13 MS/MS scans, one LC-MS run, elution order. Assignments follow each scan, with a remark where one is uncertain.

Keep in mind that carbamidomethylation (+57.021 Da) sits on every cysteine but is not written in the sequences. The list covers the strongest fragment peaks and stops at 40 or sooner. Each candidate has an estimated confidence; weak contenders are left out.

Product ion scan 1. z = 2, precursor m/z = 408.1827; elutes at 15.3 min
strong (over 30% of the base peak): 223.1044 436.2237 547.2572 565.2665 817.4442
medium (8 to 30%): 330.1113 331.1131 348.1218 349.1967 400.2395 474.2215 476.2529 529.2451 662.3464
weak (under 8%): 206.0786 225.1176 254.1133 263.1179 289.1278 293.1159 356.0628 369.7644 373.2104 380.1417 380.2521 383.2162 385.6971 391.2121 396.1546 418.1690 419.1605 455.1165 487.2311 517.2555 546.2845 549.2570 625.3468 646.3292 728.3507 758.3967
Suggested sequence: SYESMAK - probable, 90%
Elemental formula: C34H54N8O13S
Order taken from the database: S1-Y2, M5-K7
Labelled peaks:
y3 349.1967
y4 436.2237
y5 565.2665
b3 380.1417
y5-H2O 547.2572
a2 223.1044
internal-YE 293.1159
internal-ESM-H2O 330.1113
internal-ESM 348.1218
internal-ESMA 419.1605

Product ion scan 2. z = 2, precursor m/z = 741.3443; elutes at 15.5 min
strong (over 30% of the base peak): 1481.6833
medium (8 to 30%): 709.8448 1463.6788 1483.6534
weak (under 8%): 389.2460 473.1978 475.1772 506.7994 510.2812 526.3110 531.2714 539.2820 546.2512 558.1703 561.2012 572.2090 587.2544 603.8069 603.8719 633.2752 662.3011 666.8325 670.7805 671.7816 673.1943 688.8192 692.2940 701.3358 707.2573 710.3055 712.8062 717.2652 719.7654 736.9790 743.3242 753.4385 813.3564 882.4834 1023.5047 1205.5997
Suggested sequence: EM(+15.99)EGHEQVHLTR - probable, 90%
Elemental formula: C60H96N20O22S
Order taken from the database: E1-M2, E3-G4, Q7-V8, L10-R12
Labelled peaks:
y3 389.2460
y4 526.3110
y6 753.4385
y7 882.4834
y8++ 510.2812
y10 1205.5997
parent 1481.6833

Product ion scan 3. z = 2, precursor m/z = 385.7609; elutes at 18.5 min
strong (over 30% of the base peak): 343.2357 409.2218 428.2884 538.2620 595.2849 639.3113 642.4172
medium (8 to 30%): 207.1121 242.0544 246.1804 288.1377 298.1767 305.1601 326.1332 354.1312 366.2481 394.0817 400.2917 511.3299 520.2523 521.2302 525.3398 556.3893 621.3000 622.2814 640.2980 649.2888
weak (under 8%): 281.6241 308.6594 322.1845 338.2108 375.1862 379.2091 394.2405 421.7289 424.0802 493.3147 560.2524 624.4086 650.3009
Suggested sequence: KSVIPVK - probable, 90%
Elemental formula: C36H67N9O9
Order taken from the database: S2-I4
Labelled peaks:
y2 246.1804
y3 343.2357
y6 642.4172
b4 428.2884
b5 525.3398
b6 624.4086
b3-NH3 298.1767
a4 400.2917

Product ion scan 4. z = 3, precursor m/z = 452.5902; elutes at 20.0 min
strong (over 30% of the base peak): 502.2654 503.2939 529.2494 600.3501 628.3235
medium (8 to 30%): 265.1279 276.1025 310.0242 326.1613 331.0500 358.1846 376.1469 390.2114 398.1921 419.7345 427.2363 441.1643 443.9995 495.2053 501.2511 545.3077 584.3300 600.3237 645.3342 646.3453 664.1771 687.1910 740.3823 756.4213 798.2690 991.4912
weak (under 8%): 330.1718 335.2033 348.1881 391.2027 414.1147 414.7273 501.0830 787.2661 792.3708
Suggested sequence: WRGEVKPLSQR - confident, 99%
Elemental formula: C60H98N20O16
Order taken from the database: W1-E4, S9-R11
Labelled peaks:
y3 390.2114
y4 503.2939
y5 600.3501
b4 529.2494
b4++ 265.1279
b5 628.3235
b6 756.4213
b7++ 427.2363
b2-NH3 326.1613
a5 600.3237

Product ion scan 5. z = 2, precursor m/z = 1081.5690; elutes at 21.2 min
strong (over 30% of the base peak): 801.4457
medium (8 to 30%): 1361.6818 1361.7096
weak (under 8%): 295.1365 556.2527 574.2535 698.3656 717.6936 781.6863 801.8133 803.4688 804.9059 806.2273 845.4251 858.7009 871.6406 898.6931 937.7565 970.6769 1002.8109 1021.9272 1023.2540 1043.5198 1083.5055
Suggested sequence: ADIPAGDYTLDKTHASLVFK - possible, 60%
Labelled peaks:
b13 1361.6818

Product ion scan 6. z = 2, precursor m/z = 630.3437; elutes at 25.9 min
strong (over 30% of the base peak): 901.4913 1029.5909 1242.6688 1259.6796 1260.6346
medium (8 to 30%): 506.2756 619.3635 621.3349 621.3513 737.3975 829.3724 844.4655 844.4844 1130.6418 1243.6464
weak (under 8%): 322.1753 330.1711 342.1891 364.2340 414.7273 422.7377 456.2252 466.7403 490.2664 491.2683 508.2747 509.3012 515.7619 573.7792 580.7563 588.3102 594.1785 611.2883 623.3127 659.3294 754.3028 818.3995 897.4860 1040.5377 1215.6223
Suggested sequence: ETKGPQIMLSR - confident, 99%
Elemental formula: C53H94N16O17S
Order taken from the database: P5-Q6, M8-R11
Labelled peaks:
y4 506.2756
y5 619.3635
y7 844.4655
y7++ 422.7377
y8 901.4913
y9 1029.5909
y10 1130.6418
b6-H2O 623.3127
b7-NH3 737.3975
parent-H2O++ 621.3349
parent 1259.6796

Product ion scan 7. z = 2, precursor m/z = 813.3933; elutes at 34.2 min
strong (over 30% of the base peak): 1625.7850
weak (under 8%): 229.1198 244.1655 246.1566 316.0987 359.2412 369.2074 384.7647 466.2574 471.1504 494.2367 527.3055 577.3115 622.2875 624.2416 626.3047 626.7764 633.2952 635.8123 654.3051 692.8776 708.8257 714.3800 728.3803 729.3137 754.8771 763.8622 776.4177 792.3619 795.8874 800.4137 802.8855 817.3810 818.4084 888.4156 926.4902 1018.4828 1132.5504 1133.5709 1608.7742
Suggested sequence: VEGAHGAWSWAVEAR - probable, 90%
Elemental formula: C73H104N22O21
Order taken from the database: G3-H5, G6-A7, S9-V12, A14-R15
Labelled peaks:
y2 246.1566
y7 818.4084
y10 1132.5504
y14++ 763.8622
b2 229.1198
b5 494.2367
b7 622.2875
b12++ 626.3047
y7-H2O 800.4137
parent 1625.7850

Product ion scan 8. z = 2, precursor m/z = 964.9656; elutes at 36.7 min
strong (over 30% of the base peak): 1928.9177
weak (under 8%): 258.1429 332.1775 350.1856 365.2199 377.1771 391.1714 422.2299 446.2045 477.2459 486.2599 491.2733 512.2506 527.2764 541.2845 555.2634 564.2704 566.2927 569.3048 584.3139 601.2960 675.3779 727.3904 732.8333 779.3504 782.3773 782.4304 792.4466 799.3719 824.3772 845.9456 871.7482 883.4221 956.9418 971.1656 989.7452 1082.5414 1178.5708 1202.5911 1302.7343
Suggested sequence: YKGYGASANIGYDFGFAK - probable, 90%
Elemental formula: C91H125N21O26
Order taken from the database: K2-Y4, G5-S7, A8-G11, Y12-D13, F14-G15, F16-K18
Labelled peaks:
y3 365.2199
y5 569.3048
y11 1202.5911
y17++ 883.4221
b4 512.2506
b11 1082.5414
parent 1928.9177

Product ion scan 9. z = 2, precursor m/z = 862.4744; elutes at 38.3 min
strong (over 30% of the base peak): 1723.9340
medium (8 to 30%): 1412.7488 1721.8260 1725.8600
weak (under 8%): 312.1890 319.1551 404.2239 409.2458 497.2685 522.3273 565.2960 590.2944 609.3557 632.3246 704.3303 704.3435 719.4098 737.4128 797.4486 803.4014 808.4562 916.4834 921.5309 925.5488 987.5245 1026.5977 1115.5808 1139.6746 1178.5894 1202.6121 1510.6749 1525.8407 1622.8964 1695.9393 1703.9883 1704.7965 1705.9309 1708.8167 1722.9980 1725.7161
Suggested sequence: TPLPLSQAIVNADGTAR - confident, 99%
Elemental formula: C74H126N22O25
Order taken from the database: A12-D13, G14-R17
Labelled peaks:
y4 404.2239
y6 590.2944
y7 704.3303
y8 803.4014
y9 916.4834
y10 987.5245
y11 1115.5808
y12 1202.6121
y14 1412.7488
y15 1525.8407
y16 1622.8964
b3 312.1890
b4 409.2458
b5 522.3273
b6 609.3557
b7 737.4128
b8 808.4562
b9 921.5309
b7-H2O 719.4098
parent 1723.9340
internal-PLSQA 497.2685
Further peaks fit a co-eluting peptide: QGQGLVITPQLQQAIK, charge 2, m/z 861.50; its peaks: b8 797.4486, y8 925.5488, y9 1026.5977, y10 1139.6746

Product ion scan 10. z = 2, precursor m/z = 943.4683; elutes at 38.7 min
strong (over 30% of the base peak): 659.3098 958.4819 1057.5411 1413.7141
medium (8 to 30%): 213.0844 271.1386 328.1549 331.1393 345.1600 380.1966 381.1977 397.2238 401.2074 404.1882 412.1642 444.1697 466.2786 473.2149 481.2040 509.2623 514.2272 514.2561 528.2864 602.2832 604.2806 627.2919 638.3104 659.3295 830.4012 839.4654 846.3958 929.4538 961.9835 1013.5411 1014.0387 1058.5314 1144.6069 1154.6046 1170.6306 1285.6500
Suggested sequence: AMAQAGADIVIWGSNPER - probable, 90%
Elemental formula: C81H128N24O26S
Order taken from the database: A1-A5, G6-A7, I11-W12, S14-N15, P16-R18
Labelled peaks:
y3 401.2074
y5 602.2832
y6 659.3098
y8 958.4819
y9 1057.5411
y10 1170.6306
y11 1285.6500
y13 1413.7141
b5 473.2149
internal-AQA 271.1386
internal-WGS 331.1393

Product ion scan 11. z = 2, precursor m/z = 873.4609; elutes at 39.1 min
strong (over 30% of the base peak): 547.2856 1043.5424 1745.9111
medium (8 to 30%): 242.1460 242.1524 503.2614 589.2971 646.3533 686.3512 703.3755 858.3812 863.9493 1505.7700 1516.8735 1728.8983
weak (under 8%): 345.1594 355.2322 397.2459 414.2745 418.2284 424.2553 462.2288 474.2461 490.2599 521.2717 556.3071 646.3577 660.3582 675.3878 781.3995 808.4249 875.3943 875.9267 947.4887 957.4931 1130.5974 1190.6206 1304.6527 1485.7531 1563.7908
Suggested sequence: AIGLSNFPSAQLEEAAK - confident, 99%
Elemental formula: C77H124N20O26
Order taken from the database: A1-I2, P8-Q11, L12-E13, E14-K17
Labelled peaks:
y4 418.2284
y6 660.3582
y10 1043.5424
y11 1190.6206
y12 1304.6527
y15++ 781.3995
b3 242.1524
b4 355.2322
b6 556.3071
b7 703.3755
b5-H2O 424.2553
b7-NH3 686.3512
a7 675.3878
parent 1745.9111

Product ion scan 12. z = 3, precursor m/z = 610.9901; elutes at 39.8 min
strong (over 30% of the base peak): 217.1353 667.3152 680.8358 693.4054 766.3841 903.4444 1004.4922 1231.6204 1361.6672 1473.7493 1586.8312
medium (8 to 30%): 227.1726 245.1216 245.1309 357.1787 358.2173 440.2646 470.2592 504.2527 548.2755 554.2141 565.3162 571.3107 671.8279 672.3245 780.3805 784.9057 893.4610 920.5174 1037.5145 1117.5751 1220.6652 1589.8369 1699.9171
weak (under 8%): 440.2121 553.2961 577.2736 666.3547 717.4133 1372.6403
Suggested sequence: MLIIENLTHVYGNGTR - confident, 99%
Elemental formula: C80H131N23O24S
Order taken from the database: G12-R16
Labelled peaks:
y5 504.2527
y6 667.3152
y7 766.3841
y8 903.4444
y9 1004.4922
y10 1117.5751
y11 1231.6204
y12++ 680.8358
y13 1473.7493
y14 1586.8312
y15 1699.9171
b2 245.1309
b3 358.2173
y12-H2O++ 671.8279
y12-NH3++ 672.3245
a2 217.1353
internal-IEN 357.1787
internal-IIEN 470.2592
Further peaks fit a co-eluting peptide: HNGGMGLLLSGVPGVPPAR, charge 3, m/z 610.33; its peaks: y4 440.2646, b6 554.2141, y7 693.4054, b8 780.3805, b11 1037.5145

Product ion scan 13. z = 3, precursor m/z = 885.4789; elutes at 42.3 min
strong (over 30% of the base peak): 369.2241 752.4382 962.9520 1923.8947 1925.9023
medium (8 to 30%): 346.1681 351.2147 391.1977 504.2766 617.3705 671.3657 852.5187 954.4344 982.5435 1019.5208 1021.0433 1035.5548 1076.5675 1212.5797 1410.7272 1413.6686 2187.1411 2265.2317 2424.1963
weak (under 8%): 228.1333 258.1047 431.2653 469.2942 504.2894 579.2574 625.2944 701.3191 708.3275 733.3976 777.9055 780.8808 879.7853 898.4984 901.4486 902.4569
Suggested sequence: GAVYLIDKPGAQQSMLMVGNLVPPR - probable, 90%
Elemental formula: C118H196N32O33S2
Order taken from the database: G1-V3, D7-Q13, S14-L16, G19-L21, P23-R25
Labelled peaks:
y3 369.2241
y7 752.4382
y9 982.5435
y19++ 1019.5208
b3 228.1333
b4 391.1977
b5 504.2766
b6 617.3705
b13++ 671.3657
b17++ 902.4569
b21 2187.1411
y3-H2O 351.2147
b14-H2O 1410.7272
parent-NH3+++ 879.7853

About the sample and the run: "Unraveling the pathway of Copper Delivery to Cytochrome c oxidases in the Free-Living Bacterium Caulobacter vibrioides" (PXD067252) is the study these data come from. The sample originates from Caulobacter vibrioides NA1000. Sample details: strain: NA1000; material: whole cells. The digest was prepared with trypsin. The experiment used timsTOF Pro as its mass spectrometer.